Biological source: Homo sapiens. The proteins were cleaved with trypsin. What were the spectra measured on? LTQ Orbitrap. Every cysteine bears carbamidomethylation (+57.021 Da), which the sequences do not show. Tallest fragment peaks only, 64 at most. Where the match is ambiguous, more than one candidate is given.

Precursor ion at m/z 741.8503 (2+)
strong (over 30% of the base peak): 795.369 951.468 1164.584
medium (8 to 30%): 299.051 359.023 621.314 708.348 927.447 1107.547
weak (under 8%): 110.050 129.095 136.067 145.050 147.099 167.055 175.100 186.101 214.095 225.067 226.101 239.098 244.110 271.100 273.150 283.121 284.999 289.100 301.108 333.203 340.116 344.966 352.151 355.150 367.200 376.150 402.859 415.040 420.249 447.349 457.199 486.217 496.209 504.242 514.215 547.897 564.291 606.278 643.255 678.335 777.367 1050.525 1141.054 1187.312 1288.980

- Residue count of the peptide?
  17 residues.

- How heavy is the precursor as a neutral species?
  1481.686 Da, where the mass equals 2 times (m/z − 1.00728).

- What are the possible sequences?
  * GSSSGGVK[+27.9949]SSGGSSSVK (very likely)

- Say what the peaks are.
  y4 = 420.25, y6 = 564.29, y7 = 621.31, y8 = 708.35, y9 = 795.37, y10 = 951.47, y11 = 1050.53, y12 = 1107.55, y13 = 1164.58, b5 = 376.15, y9-H2O = 777.37, b4-H2O = 301.11, b7-H2O = 514.22

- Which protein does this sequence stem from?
  Keratin, type II cytoskeletal 1 (KRT1, P04264), residues 617 to 633.